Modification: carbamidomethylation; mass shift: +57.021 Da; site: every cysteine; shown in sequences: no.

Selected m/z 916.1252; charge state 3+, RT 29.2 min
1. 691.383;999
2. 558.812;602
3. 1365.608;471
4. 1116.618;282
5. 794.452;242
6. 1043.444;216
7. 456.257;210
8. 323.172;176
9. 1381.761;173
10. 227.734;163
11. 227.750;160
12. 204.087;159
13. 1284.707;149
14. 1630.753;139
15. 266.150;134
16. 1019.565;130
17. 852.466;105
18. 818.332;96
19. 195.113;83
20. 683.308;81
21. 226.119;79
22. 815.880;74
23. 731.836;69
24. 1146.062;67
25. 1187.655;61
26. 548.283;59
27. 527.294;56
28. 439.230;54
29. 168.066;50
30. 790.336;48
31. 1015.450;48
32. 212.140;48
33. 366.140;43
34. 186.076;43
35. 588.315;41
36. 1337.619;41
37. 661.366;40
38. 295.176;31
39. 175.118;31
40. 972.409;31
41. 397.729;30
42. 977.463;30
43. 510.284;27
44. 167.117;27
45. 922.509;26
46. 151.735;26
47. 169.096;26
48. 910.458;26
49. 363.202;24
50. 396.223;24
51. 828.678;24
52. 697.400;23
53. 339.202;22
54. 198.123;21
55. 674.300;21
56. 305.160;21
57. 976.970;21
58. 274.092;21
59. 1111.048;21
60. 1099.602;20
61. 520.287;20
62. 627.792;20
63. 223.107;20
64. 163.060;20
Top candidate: YSEATEHPGAPPQPPAPPQPGLAPPSR - near certain
Theoretical neutral mass: 2745.3511 Da; Mass error: +1.0 ppm; Cleavages seen: 14 of 26; Observed mass: 2745.354 Da; Order not fixed by the main ion series: Y1-H7, P8-G9, P11-Q13, G21-L22, P24-S26
Peak labels: internal PP-CO (167.117), internal AP (169.096), y(1) (175.118), internal PP (195.113), internal PQ-CO (198.123), a(2) (223.107), internal PQ (226.119), internal APP (266.150), internal PPQ (323.172), internal PGLA (339.202), internal PPAP (363.202), internal QPGL (396.223), y(8)^2 (397.729), y(4)-NH3 (439.230), y(4) (456.257), y(10)^2 (510.284), y(5) (527.294), internal PGAPPQ (548.283), y(11)^2 (558.812), internal PPQPPA (588.315), b(13)-H2O^2 (674.300), b(13)^2 (683.308), y(14)^2 (691.383), y(7) (697.400), b(14)^2 (731.836), a(7) (790.336), y(8) (794.452), b(16)^2 (815.880), b(7) (818.332), y(17)^2 (852.466), prec-NH3^3 (910.458), y(9) (922.509), b(9) (972.409), b(19)^2 (976.970), b(19)^2 13C (977.463), a(10) (1015.450), y(10) (1019.565), b(10) (1043.444), y(11) (1116.618), b(23)^2 (1146.062), y(12) (1187.655), y(13) (1284.707), a(13) (1337.619), b(13) (1365.608), y(14) (1381.761), b(16) (1630.753)

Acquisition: Peptides were generated by digestion with trypsin. How were the ions fragmented? By HCD.